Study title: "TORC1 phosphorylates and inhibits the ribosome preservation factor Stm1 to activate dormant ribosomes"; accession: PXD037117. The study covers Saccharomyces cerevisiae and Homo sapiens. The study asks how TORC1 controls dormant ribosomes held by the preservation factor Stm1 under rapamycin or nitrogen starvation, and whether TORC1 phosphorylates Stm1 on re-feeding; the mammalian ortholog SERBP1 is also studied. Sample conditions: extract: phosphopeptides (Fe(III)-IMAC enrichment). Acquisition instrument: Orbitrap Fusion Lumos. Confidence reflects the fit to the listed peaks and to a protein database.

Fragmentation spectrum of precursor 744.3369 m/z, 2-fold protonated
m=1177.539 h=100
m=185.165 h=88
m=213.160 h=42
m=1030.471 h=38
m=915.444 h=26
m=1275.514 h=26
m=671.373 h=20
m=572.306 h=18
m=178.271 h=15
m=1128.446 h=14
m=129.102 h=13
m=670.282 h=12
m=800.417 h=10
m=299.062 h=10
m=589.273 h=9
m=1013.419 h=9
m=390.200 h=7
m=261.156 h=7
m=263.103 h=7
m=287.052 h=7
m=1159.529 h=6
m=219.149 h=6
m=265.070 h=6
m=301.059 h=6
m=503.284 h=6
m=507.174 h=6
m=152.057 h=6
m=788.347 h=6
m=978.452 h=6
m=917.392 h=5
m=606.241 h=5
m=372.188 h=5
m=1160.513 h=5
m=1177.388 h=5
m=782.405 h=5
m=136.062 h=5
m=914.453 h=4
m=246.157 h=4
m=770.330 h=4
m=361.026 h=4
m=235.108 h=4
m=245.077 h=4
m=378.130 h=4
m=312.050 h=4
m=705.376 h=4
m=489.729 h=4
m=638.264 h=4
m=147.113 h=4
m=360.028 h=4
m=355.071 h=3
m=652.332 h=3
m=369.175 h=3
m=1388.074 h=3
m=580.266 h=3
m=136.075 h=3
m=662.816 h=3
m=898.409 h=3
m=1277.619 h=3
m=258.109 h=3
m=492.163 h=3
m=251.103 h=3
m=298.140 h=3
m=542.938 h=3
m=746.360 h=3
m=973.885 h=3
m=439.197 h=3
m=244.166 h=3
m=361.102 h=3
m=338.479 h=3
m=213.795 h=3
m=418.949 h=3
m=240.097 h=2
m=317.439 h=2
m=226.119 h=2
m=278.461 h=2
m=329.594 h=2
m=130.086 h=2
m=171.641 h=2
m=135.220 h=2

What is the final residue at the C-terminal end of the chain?
K (lysine).

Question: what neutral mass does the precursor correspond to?
Applying (m/z − 1.00728) × 2 yields 1486.659 Da.

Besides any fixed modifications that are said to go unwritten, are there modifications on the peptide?
Yes, the peptide bears phosphorylation on S8.

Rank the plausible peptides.
IVFDDEVS(ph)IENK
Estimated probability: 99%

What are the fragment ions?
129.102 y1-H2O | 130.086 y1-NH3 | 147.113 y1 | 185.165 a2 | 213.160 b2 | 235.108 int. FD-CO | 245.077 int. DE | 261.156 y2 | 263.103 int. FD | 372.188 y3-H2O | 378.130 int. FDD | 390.200 y3 | 503.284 y4 | 507.174 int. FDDE | 572.306 y5-H3PO4 | 589.273 y10-H3PO4(2+) | 638.264 y10(2+) | 670.282 y5 | 671.373 y6-H3PO4 | 800.417 y7-H3PO4 | 915.444 y8-H3PO4 | 1013.419 y8 | 1030.471 y9-H3PO4 | 1128.446 y9 | 1177.539 y10-H3PO4 | 1275.514 y10

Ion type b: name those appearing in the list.
b2.

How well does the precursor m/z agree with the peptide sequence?
The expected m/z is 744.3369, making the error 0.0 ppm.